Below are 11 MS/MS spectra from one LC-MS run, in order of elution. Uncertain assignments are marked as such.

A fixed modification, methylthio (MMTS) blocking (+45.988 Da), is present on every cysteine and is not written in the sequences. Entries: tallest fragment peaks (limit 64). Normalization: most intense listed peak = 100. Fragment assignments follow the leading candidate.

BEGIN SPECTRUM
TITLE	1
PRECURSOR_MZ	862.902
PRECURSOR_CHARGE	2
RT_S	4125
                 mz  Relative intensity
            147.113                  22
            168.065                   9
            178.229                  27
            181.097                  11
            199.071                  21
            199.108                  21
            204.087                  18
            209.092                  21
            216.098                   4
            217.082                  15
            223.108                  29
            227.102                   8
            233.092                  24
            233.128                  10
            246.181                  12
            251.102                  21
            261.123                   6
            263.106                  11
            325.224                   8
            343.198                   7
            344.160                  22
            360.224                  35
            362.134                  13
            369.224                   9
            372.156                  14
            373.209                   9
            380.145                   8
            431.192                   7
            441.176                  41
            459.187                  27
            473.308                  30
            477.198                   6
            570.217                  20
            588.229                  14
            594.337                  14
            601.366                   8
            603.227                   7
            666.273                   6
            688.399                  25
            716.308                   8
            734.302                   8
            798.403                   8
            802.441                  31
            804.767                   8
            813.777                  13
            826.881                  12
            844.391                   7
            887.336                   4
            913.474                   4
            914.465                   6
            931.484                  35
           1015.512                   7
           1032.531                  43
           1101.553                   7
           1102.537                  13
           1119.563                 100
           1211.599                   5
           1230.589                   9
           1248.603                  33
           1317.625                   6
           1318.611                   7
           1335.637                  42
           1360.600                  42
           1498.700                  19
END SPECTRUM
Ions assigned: y1 (147.113), internal-SE-H2O (199.071), a2 (199.108), b2-H2O (209.092), internal-SQ (216.098), internal-SE (217.082), internal-YS-CO (223.108), b2 (227.102), internal-YS-H2O (233.092), internal-PY-CO (233.128), y2 (246.181), internal-YS (251.102), internal-PY (261.123), y3-NH3 (343.198), y3 (360.224), internal-YSE-H2O (362.134), b3-H2O (372.156), internal-YSE (380.145), b4-H2O (459.187), y4 (473.308), b4 (477.198), b5-H2O (588.229), y5 (601.366), y6 (688.399), y7 (802.441), y8-H2O (913.474), y8-NH3 (914.465), y8 (931.484), y9-NH3 (1015.512), y9 (1032.531), y10-H2O (1101.553), y10-NH3 (1102.537), y10 (1119.563), y11-H2O (1230.589), y11 (1248.603), y12-H2O (1317.625), y12-NH3 (1318.611), y12 (1335.637), y13 (1498.700)
Likeliest peptide: EPYSESTENSQLNVK (almost certain, 99%)
Matched intensity: 70%; Bonds covered: 13 of 14; Protein: Telomere-associated protein RIF1 (Rif1, Q6PR54)

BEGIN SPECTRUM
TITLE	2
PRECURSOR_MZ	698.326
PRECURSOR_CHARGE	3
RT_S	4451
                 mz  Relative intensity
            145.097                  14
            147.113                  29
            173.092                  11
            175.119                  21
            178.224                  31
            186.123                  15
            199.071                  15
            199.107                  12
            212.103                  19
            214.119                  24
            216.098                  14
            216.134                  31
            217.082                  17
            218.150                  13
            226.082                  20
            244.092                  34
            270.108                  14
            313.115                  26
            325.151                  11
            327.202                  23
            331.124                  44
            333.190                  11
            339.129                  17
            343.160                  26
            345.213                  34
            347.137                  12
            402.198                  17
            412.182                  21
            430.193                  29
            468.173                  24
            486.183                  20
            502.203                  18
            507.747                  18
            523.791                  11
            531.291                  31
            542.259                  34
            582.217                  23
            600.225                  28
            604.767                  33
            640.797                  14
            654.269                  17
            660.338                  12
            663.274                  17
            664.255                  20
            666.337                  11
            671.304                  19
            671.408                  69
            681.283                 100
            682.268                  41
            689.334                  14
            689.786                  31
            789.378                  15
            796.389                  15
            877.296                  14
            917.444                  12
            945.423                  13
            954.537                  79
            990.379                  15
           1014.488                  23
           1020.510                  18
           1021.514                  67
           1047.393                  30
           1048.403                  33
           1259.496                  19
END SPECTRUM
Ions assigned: y1 (147.113), y3-H2O (327.202), y3 (345.213), b3-H2O (347.137), b4 (502.203), y6 (671.408), b7 (877.296), b8 (990.379), b9 (1047.393), b9 isotope (1048.403)
Likeliest peptide: NSYHPECLGPNYPTKPTK with an M+1 precursor (highly likely, 85%); another sequence or form (less likely, 15%)
Matched intensity: 18%; Bonds covered: 7 of 17; Protein: Histone-lysine N-methyltransferase 2A (Kmt2a, P55200)

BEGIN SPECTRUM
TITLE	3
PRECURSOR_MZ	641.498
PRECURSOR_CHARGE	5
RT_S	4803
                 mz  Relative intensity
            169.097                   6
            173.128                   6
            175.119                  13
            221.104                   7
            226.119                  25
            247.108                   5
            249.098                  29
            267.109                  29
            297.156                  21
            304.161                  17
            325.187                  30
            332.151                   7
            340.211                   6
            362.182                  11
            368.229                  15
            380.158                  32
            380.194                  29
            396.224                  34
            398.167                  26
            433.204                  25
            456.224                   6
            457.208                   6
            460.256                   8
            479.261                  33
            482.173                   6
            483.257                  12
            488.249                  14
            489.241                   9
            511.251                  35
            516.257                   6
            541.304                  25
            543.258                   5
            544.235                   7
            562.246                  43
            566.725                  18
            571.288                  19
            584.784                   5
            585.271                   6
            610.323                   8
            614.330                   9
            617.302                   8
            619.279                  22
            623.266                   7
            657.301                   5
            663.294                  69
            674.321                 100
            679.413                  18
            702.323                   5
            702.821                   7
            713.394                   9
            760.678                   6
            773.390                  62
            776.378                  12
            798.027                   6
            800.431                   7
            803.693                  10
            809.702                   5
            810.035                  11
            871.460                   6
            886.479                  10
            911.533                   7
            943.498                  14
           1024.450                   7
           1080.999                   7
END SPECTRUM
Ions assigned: y1 (175.119), b2-H2O (249.098), b2 (267.109), y2 (304.161), y5++ (332.151), b3-H2O (362.182), b3 (380.194), y3 (433.204), b4 (479.261), y4-H2O (544.235), y4 (562.246), y5 (663.294), y6 (776.378), b20+++ (809.702), b20+++ isotope (810.035)
Likeliest peptide: EHIVGYHEHDSLLDHKEEEELTEEER with an M+1 precursor (highly likely, 90%)
Matched intensity: 32%; Bonds covered: 9 of 25; Protein: Transcriptional regulator ATRX (Atrx, Q61687)

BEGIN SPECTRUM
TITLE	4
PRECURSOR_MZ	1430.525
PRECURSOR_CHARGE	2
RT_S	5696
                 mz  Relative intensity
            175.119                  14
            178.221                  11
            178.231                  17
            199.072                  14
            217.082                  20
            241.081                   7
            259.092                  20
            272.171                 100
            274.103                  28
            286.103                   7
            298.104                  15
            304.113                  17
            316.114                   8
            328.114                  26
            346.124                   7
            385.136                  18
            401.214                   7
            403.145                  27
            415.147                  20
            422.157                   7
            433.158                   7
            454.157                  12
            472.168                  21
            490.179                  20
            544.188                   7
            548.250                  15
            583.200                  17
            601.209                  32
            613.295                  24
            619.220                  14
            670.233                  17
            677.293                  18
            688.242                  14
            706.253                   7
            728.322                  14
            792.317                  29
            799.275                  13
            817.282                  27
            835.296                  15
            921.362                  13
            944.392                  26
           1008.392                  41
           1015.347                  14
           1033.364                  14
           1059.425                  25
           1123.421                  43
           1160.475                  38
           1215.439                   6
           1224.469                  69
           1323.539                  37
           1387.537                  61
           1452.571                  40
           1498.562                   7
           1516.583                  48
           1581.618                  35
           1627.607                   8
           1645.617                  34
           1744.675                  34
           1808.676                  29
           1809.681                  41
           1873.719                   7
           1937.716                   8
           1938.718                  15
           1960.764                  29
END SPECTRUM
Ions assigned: y1 (175.119), internal-ES-H2O (199.072), internal-ES (217.082), internal-EE-H2O (241.081), internal-EE (259.092), y2 (272.171), b3 (274.103), internal-SES-H2O (286.103), internal-GEE-H2O (298.104), internal-SES (304.113), internal-GEE (316.114), internal-EES-H2O (328.114), internal-EES (346.124), b4-H2O (385.136), y3 (401.214), b4 (403.145), internal-EYE (422.157), internal-ESES (433.158), b5-H2O (472.168), b5 (490.179), y4 (548.250), b6-H2O (601.209), y5-CH4SO (613.295), b6 (619.220), y5 (677.293), b7-H2O (688.242), b7 (706.253), y6-CH4SO (728.322), y6 (792.317), b8-H2O (817.282), b8 (835.296), y7 (921.362), y8-CH4SO (944.392), y8 (1008.392), b10-H2O (1033.364), y9-CH4SO (1059.425), y9 (1123.421), y10-CH4SO (1160.475), y10 (1224.469), y11-CH4SO (1323.539), y11 (1387.537), y12-CH4SO (1452.571), y12-H2O (1498.562), y12 (1516.583), y13-CH4SO (1581.618), y13-H2O (1627.607), y13 (1645.617), y14-CH4SO (1744.675), y14 (1808.676), y14 isotope (1809.681), y15-CH4SO (1873.719), y15 (1937.716), y15 isotope (1938.718), y16-CH4SO (1960.764)
Likeliest peptide: SGEESESESEYEEYTDSEDEM(ox)EPR with an M+1 precursor (almost certain, 99%)
Matched intensity: 91%; Bonds covered: 21 of 23; Protein: Microfibrillar-associated protein 1A (Mfap1a, C0HKD8)

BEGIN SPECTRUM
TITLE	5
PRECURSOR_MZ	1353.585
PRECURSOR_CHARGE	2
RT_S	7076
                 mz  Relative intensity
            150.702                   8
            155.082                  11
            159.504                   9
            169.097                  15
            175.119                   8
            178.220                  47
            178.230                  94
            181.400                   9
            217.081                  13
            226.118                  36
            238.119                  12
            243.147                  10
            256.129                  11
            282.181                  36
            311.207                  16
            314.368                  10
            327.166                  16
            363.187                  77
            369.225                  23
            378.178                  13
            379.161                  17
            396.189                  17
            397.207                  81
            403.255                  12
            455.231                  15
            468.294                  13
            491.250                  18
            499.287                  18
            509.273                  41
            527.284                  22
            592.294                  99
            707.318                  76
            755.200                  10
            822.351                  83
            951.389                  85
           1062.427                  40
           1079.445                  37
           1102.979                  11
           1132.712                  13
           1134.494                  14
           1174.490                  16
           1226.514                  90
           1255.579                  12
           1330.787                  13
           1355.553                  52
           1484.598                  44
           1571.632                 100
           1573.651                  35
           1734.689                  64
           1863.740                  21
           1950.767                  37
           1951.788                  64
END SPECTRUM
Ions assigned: internal-GP (155.082), internal-PA (169.097), internal-SE (217.081), internal-GPA (226.118), internal-TGP-H2O (238.119), internal-TGP (256.129), internal-PAL (282.181), internal-TGPA (327.166), y3 (363.187), internal-PALD (397.207), y4 (491.250), a6 (499.287), b6-H2O (509.273), b6 (527.284), y5 (592.294), y6 (707.318), y7 (822.351), y8 (951.389), y9-NH3 (1062.427), y9 (1079.445), y10 (1226.514), y11 (1355.553), y12 (1484.598), y13 (1571.632), y14 (1734.689), y15 (1863.740), y16 (1950.767)
Likeliest peptide: LSTGPALDSEYSEEFQEDDTQSEK with an M+1 precursor (almost certain, 99%)
Matched intensity: 71%; Bonds covered: 15 of 23; Protein: Replication factor C subunit 1 (Rfc1, P35601)

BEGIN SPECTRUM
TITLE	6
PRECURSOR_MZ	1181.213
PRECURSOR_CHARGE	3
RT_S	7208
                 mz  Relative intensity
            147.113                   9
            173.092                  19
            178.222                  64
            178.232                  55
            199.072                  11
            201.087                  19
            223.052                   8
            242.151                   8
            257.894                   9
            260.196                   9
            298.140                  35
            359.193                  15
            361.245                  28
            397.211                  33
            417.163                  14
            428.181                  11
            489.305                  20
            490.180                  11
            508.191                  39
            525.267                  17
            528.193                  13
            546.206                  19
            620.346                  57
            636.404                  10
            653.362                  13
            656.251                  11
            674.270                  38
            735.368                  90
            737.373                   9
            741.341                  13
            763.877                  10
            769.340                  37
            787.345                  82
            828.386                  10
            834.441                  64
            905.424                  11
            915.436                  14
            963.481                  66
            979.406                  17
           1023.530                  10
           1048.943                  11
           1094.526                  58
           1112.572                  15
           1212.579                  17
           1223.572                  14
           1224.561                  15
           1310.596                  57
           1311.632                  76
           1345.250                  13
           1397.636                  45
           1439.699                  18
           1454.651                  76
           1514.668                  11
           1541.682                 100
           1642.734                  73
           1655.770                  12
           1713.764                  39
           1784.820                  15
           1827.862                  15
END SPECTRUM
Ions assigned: y1 (147.113), a2 (173.092), b2 (201.087), internal-QL (242.151), y2 (260.196), internal-PEA (298.140), y3 (361.245), internal-PEAV (397.211), b4 (417.163), y4 (489.305), internal-PEAVQ (525.267), b5-H2O (528.193), b5 (546.206), y5 (620.346), b6-H2O (656.251), b6 (674.270), y6 (735.368), b14++ (763.877), b7-H2O (769.340), b7 (787.345), b15++ (828.386), y7 (834.441), b17-H2O++ (905.424), b8 (915.436), y8 (963.481), y9 (1094.526), b11 (1212.579), y10 (1223.572), y11 (1310.596), b12 (1311.632), y12 (1397.636), b13 (1439.699), y13 (1454.651), y14 (1541.682), y15 (1642.734), b15 (1655.770), y16 (1713.764), y17 (1784.820), b17 (1827.862)
Likeliest peptide: AEDTEQLKPEAVQSETAATSGSSEMEVDMQTLK with an M+1 precursor (almost certain, 99%)
Matched intensity: 79%; Bonds covered: 28 of 32; Protein: Midasin (Mdn1, A2ANY6)

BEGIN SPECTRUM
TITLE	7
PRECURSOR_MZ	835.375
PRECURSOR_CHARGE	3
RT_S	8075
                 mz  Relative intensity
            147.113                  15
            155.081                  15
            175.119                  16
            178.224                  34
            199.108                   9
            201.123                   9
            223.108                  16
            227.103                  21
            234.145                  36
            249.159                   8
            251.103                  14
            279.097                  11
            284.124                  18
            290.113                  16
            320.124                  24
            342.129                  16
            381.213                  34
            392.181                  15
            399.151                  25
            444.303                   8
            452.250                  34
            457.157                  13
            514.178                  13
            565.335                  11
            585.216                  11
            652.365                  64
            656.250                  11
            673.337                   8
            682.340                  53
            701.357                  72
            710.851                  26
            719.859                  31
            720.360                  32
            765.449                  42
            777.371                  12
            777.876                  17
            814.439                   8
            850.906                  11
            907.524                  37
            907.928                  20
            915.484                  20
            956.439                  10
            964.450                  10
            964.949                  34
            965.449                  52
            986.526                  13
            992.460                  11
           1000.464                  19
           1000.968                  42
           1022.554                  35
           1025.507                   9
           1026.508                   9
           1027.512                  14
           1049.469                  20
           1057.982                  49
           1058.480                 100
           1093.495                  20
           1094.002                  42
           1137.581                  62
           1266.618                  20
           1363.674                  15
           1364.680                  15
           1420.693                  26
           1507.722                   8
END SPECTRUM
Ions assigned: y1 (175.119), b3 (320.124), y3 (444.303), y12-H2O++ (710.851), y12++ (719.859), y12++ isotope (720.360), y13++ (777.371), y13++ isotope (777.876), y14++ (850.906), y15++ (907.928), y16-NH3++ (956.439), y16++ (964.949), y16++ isotope (965.449), y17++ (1000.464), y17++ isotope (1000.968), y12-H2O (1420.693)
Likeliest peptide: GDFANANNFDN(deam)TYGQVSEDLRR (about even, 55%); GDFANANNFDNTYGQ(deam)VSEDLRR (less likely, 25%); another sequence or form (less likely, 20%)

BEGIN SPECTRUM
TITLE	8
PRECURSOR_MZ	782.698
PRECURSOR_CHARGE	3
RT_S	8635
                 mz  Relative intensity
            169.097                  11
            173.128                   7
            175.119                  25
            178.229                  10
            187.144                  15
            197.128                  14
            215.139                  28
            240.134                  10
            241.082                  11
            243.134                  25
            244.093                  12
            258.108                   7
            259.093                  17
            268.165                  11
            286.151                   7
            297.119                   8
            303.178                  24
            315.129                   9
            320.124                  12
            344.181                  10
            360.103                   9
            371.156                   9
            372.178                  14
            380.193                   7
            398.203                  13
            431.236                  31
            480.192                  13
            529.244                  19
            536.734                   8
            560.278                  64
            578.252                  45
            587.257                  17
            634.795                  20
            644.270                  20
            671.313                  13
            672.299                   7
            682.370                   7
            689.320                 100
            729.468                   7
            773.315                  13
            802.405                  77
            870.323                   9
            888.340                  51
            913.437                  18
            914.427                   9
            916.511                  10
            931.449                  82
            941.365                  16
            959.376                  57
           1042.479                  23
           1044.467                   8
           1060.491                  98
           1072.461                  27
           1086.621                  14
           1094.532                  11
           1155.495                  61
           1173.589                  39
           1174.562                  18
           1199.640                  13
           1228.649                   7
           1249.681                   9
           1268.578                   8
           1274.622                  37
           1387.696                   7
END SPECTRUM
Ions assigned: b2 (169.097), y1 (175.119), internal-LT-CO (187.144), internal-LT-H2O (197.128), internal-LT (215.139), b3 (240.134), internal-EE-H2O (241.082), internal-LE (243.134), internal-EQ (258.108), internal-EE (259.093), y2-NH3 (286.151), y2 (303.178), internal-TLE (344.181), internal-DED (360.103), internal-LEE (372.178), b5-H2O (380.193), b5 (398.203), y3 (431.236), b6 (529.244), y4 (560.278), b7 (644.270), y5-H2O (671.313), y5-NH3 (672.299), y5 (689.320), b8 (773.315), y6 (802.405), b9-H2O (870.323), b9 (888.340), y7-H2O (913.437), y7-NH3 (914.427), y7 (931.449), b10-H2O (941.365), b10 (959.376), y8-H2O (1042.479), a11 (1044.467), y8 (1060.491), b11 (1072.461), b12-H2O (1155.495), b13-H2O (1268.578), y10 (1274.622), y11 (1387.696)
Likeliest peptide: PAASAMDEDALTLEELEEQQR (almost certain, 99%)
Matched intensity: 78%; Bonds covered: 17 of 20; Protein: Zinc finger CCHC domain-containing protein 8 (Zcchc8, Q9CYA6)

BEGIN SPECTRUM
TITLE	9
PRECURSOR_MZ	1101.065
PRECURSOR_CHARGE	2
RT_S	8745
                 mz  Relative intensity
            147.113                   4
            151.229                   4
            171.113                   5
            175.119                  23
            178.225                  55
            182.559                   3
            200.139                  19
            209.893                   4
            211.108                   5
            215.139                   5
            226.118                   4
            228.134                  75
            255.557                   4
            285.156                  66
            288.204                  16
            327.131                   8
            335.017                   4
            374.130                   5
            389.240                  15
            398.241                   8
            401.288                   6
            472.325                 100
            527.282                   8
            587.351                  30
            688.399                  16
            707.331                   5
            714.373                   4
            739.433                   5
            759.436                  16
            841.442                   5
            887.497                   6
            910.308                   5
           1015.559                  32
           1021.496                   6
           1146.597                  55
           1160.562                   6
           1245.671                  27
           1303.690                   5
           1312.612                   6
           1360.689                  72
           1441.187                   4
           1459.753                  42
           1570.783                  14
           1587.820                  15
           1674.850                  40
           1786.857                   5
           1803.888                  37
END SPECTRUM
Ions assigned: internal-LG (171.113), y1 (175.119), a2 (200.139), b2-NH3 (211.108), b2 (228.134), b3 (285.156), y2 (288.204), b4 (398.241), y3 (401.288), y4 (472.325), b5 (527.282), y5 (587.351), y6 (688.399), y7 (759.436), b8 (841.442), y8 (887.497), y9 (1015.559), y10 (1146.597), y11 (1245.671), y12 (1360.689), y13 (1459.753), y14-NH3 (1570.783), y14 (1587.820), y15 (1674.850), y16-NH3 (1786.857), y16 (1803.888)
Likeliest peptide: NLGIESQVDVMQQATN(deam)AILR (almost certain, 99%)
Matched intensity: 82%; Bonds covered: 18 of 19; Protein: Probable ATP-dependent RNA helicase DDX46 (Ddx46, Q569Z5)

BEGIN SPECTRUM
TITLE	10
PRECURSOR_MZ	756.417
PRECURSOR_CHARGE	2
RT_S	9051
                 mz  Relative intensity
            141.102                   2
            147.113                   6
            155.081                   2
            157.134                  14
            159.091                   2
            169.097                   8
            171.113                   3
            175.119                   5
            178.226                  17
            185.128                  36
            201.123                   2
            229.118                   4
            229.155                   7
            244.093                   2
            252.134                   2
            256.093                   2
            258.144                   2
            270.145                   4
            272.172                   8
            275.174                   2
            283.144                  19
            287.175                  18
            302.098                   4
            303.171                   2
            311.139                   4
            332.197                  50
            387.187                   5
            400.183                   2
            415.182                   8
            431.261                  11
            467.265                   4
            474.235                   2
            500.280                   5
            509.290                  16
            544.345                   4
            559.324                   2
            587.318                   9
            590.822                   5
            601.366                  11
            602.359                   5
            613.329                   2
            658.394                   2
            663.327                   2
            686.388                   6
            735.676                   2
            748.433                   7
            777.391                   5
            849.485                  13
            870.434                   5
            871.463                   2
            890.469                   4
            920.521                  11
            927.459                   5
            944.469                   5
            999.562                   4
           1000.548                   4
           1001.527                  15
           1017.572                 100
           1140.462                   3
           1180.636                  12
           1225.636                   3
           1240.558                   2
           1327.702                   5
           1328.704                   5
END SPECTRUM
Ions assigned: internal-PA-CO (141.102), y1 (147.113), a2 (157.134), internal-PA (169.097), internal-GI (171.113), b2 (185.128), internal-PAT-H2O (252.134), y2-NH3 (258.144), internal-PAT (270.145), y2 (275.174), internal-FY-CO (283.144), internal-FY (311.139), b3 (332.197), y4 (431.261), internal-PATFG (474.235), y10-H2O++ (500.280), y10++ (509.290), y5 (544.345), internal-PATFGI (587.318), y11++ (590.822), y6 (601.366), y7 (748.433), y8 (849.485), y9 (920.521), y10-H2O (999.562), y10-NH3 (1000.548), y10 (1017.572), b11 (1180.636), y12 (1327.702), y12 isotope (1328.704)
Likeliest peptide: ALFYPATFGIVGQK (almost certain, 99%)
Matched intensity: 70%; Bonds covered: 12 of 13; Protein: Actin-related protein 8 (Actr8, Q8R2S9)

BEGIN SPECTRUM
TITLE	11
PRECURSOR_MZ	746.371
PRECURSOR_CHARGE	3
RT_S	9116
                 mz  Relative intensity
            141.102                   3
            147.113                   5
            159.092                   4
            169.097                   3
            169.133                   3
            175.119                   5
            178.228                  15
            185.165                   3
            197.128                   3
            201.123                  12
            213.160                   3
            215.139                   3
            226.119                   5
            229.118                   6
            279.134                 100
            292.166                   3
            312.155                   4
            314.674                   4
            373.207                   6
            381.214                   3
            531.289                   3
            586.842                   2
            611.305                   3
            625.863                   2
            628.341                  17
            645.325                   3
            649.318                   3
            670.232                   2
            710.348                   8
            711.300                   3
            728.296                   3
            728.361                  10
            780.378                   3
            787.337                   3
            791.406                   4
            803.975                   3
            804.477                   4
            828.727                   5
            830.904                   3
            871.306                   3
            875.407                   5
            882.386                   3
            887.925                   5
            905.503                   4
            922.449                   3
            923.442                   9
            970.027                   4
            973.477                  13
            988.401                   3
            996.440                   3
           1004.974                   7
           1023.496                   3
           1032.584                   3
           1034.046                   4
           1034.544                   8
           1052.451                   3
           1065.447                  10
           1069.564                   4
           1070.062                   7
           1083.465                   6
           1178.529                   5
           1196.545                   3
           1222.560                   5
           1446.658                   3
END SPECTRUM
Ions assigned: y1 (147.113), b2 (292.166), y17+++ (649.318), b15++ (875.407), y17++ (973.477), y8 (1052.451), y10 (1222.560)
Likeliest peptide: YKPVDVEALGLHDYCDIIK (more likely than not, 65%); another sequence or form (less likely, 35%)

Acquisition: The sample originates from Mus musculus. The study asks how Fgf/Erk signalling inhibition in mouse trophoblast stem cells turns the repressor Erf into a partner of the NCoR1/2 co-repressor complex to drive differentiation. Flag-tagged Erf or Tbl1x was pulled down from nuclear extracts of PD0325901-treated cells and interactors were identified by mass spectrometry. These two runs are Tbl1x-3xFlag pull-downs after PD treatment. Recorded for this sample: strain: TSGFP trophoblast stem cell line; material: trophoblast stem cells; genotype: Tbl1x-3xFlag overexpression; treatment: PD0325901; dose: 3 µM; extract: anti-FLAG co-immunoprecipitation of nuclear extract, on-bead digest; method: Orbitrap Fusion Lumos. Cleaved with trypsin. Fragmentation = HCD.